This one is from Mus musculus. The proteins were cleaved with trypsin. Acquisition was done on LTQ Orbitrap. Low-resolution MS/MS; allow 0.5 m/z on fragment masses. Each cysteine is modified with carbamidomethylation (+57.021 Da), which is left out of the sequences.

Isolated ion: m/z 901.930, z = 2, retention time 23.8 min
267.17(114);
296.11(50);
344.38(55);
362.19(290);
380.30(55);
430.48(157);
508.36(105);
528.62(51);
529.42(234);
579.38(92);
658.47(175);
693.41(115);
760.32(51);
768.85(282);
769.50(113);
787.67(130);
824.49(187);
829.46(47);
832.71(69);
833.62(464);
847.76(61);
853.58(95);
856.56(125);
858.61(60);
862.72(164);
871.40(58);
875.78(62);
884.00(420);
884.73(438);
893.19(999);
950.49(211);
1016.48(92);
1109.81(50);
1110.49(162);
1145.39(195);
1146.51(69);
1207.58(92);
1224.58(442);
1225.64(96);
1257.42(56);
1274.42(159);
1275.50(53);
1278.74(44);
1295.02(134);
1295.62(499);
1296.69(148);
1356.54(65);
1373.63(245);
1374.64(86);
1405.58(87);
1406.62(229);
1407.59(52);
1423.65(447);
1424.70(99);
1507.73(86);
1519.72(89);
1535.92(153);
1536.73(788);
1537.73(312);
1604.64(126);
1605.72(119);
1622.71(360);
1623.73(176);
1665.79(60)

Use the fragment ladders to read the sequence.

The precursor m/z of 901.930 at charge 2+ translates to a neutral mass of 1801.845 Da.

We read the y series from the C-terminus, starting from water plus a proton (19.018):
y2 296.11: +277.09 = possibly N + Y
y(n) 529.42: +233.31 = residues not identified by this step
y(n) 658.47: +129.05 = E
y(n) 950.49: +292.02 = possibly E + Y
y(n) 1110.49: +160.00 = C(+57.02)
y(n) 1224.58: +114.09 = N
y(n) 1295.62: +71.04 = A
y(n) 1423.65: +128.03 = K/Q
y(n) 1536.73: +113.08 = L/I
y(n) 1665.79: +129.06 = E
MH+ - last y ion: 137.06 = H

b ions, from the N-terminus, starting at a proton (1.007):
b2 267.17: +266.16 = possibly E + H
b3 380.30: +113.13 = L/I
b4 508.36: +128.06 = K/Q
b5 579.38: +71.02 = A
b6 693.41: +114.03 = N
b8 1016.48: +323.07 = possibly C(+57.02) + Y, or H + W
b9 1145.39: +128.91 = E
b10 1274.42: +129.03 = E
b11 1373.63: +99.21 = V
b(n) 1507.73: +134.10 = residues not identified by this step
b(n) 1622.71: +114.98 = D
From the final b ion to the whole peptide (MH+ minus water): 162.13 = residues not identified by this step

Joining the ladders at b 1016.48 and y 950.49: 163.11 = Y

The steps fix HEL(K/Q)ANCYEEV{134.10}D{162.13}, where a mass stands for residues that they leave open. Leu and Ile weigh the same, so both are written L.

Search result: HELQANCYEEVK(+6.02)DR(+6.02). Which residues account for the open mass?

K(+6.02) weighs 134.115, for the gap of 134.10.
R(+6.02) weighs 162.121, for the gap of 162.13.
Peptide mass: 1801.846 Da (calculated).

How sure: secure, 99%
Fragment annotation:
y2+	296.11
y4+	529.42
y5+	658.47
y7+	950.49
y8+	1110.49
y9+	1224.58
y10+	1295.62
y11+	1423.65
y12+	1536.73
y12++	768.85
y13+	1665.79
y13++	833.62
b2+	267.17
b3+	380.30
b4+	508.36
b5+	579.38
b6+	693.41
b8+	1016.48
b9+	1145.39
b10+	1274.42
b11+	1373.63
b12+	1507.73
b13+	1622.71
y9-NH3+	1207.58
y11-H2O+	1405.58
y11-NH3+	1406.62
y12-NH3+	1519.72
y13-H2O++	824.49
b3-H2O+	362.19
b10-NH3+	1257.42
b11-NH3+	1356.54
b13-H2O+	1604.64
precursor-H2O++	893.19
b9+ isotope	1146.51
y9+ isotope	1225.64
b10+ isotope	1275.50
y10+ isotope	1296.69
b11+ isotope	1374.64
y11-NH3+ isotope	1407.59
y11+ isotope	1424.70
y12+ isotope	1537.73
b13+ isotope	1623.73